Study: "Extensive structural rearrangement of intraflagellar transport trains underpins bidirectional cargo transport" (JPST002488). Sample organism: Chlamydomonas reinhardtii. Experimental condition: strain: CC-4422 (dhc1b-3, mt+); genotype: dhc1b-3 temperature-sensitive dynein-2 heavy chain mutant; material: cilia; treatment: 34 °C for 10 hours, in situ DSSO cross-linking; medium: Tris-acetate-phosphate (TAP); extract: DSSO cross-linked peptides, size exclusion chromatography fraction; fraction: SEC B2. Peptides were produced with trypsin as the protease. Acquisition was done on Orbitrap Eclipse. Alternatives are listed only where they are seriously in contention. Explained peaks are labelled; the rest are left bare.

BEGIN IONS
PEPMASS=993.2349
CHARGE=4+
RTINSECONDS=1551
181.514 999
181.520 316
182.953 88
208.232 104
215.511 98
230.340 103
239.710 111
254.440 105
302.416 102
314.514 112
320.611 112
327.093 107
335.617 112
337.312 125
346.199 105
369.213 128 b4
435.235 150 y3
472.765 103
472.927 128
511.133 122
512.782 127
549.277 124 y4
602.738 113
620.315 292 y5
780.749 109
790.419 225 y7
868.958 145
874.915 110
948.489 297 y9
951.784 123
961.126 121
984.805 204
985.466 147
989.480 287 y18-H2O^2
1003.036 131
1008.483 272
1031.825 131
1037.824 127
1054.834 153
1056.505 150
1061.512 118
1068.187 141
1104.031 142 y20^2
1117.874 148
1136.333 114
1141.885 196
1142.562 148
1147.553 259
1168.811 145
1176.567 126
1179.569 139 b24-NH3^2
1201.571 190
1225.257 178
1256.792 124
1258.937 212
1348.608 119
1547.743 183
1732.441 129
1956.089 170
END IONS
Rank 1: VPTAYAGSRPTTAASTSSGPNPFRDEFNAASAGLANPYR - 0.60